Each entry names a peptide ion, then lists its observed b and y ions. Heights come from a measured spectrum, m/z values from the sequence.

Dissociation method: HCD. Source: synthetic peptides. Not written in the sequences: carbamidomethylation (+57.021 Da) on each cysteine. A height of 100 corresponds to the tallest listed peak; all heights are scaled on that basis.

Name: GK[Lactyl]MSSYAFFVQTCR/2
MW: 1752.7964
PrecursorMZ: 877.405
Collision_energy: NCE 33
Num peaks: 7
175.119 11 y1
258.145 100 b2
389.185 16 b3
476.217 2 b4
546.247 4 b9++
563.249 1 b5
564.256 2 y4

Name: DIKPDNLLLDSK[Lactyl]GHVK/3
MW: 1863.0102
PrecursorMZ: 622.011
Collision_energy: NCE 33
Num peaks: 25
147.113 20 y1
229.118 12 b2
246.181 7 y2
320.692 3 y5++
342.172 4 b6++
357.213 4 b3
364.208 8 y6++
383.240 9 y3
398.714 3 b7++
421.722 7 y7++
440.262 23 y4
478.264 8 y8++
534.806 2 y9++
569.311 10 b10++
640.378 12 y5
683.336 61 b6
727.410 39 y6
754.409 15 y13++
796.420 69 b7
818.457 10 y14++
842.437 98 y7
909.504 17 b8
955.521 100 y8
1068.605 19 y9
1137.615 2 b10

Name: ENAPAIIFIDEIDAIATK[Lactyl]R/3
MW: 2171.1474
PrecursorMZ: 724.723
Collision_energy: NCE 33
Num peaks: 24
175.119 23 y1
244.093 15 b2
315.130 10 b3
330.706 1 y5++
375.235 11 y2
412.183 2 b4
476.283 37 y3
483.220 5 b5
547.320 100 y4
596.304 20 b6
660.404 51 y5
709.388 23 b7
731.441 50 y6
846.468 95 y7
856.456 14 b8
959.552 26 y8
969.540 4 b9
1084.567 2 b10
1088.595 16 y9
1203.622 35 y10
1213.610 4 b11
1316.706 10 y11
1463.774 9 y12
1576.858 2 y13

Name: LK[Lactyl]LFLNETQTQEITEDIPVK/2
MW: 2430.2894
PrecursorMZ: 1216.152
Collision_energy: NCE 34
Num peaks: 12
147.113 14 y1
314.207 100 b2
343.234 61 y3
427.292 49 b3
456.318 17 y4
571.345 7 y5
700.388 7 y6
801.435 16 y7
914.519 11 y8
1272.668 8 y11
1501.774 9 y13
1744.860 11 y15

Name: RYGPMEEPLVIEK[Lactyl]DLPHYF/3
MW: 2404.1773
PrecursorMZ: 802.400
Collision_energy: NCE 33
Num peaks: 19
329.150 16 y2
432.189 15 b7++
466.208 23 y3
480.716 12 b8++
537.258 12 b9++
563.261 87 y4
605.286 21 b5
676.345 14 y5
734.329 22 b6
791.372 13 y6
863.372 100 b7
991.488 19 y7
1073.508 79 b9
1120.531 31 y8
1120.556 31 b18++
1172.577 62 b10
1233.615 31 y9
1285.661 17 b11
1414.703 11 b12

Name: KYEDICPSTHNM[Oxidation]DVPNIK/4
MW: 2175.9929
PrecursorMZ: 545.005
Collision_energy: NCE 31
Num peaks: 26
147.113 18 y1
211.108 2 b3++
236.150 1 y4++
260.197 12 y2
268.621 1 b4++
292.166 7 b2
343.198 1 y6++
374.240 3 y3
421.208 17 b3
456.891 12 y12+++
471.293 54 y4
473.737 1 y8++
510.234 7 y13+++
536.235 71 b4
542.266 7 y9++
570.361 14 y5
592.790 11 y10++
636.306 8 y11++
649.319 60 b5
684.832 100 y12++
685.388 2 y6
746.813 5 b12++
832.423 2 y7
878.903 1 y15++
946.466 6 y8
1083.525 1 y9

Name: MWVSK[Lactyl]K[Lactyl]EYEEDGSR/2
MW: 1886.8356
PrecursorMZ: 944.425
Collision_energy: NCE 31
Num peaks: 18
175.119 83 y1
262.151 3 y2
318.127 58 b2
319.172 12 y3
417.195 13 b3
434.199 12 y4
504.228 1 b4
563.242 2 y5
692.285 14 y6
704.344 3 b5
855.348 19 y7
904.460 100 b6
984.391 10 y8
1184.507 31 y9
1384.623 2 y10
1471.655 28 y11
1569.678 3 b11
1570.723 7 y12

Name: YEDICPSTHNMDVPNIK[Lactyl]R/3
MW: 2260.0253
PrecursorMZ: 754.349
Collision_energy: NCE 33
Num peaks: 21
175.119 14 y1
293.113 42 b2
350.211 10 y5++
375.235 8 y2
408.140 71 b3
488.319 5 y3
521.224 6 b4
602.362 9 y4
648.330 14 y10++
698.854 7 y11++
699.415 100 y5
742.370 5 y12++
790.896 58 y13++
798.483 53 y6
913.510 29 y7
1044.551 26 y8
1158.594 43 y9
1295.652 20 y10
1396.700 7 y11
1483.732 7 y12
1580.785 18 y13

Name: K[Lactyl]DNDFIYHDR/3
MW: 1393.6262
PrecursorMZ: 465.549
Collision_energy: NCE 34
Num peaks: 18
175.119 52 y1
214.106 13 y3++
290.146 14 y2
295.638 8 y4++
316.150 13 b2
352.180 3 y5++
425.714 2 y6++
427.205 43 y3
430.193 8 b3
483.227 1 y7++
540.249 2 y8++
545.220 30 b4
590.268 100 y4
597.762 2 y9++
692.289 6 b5
703.352 27 y5
850.421 11 y6
965.448 7 y7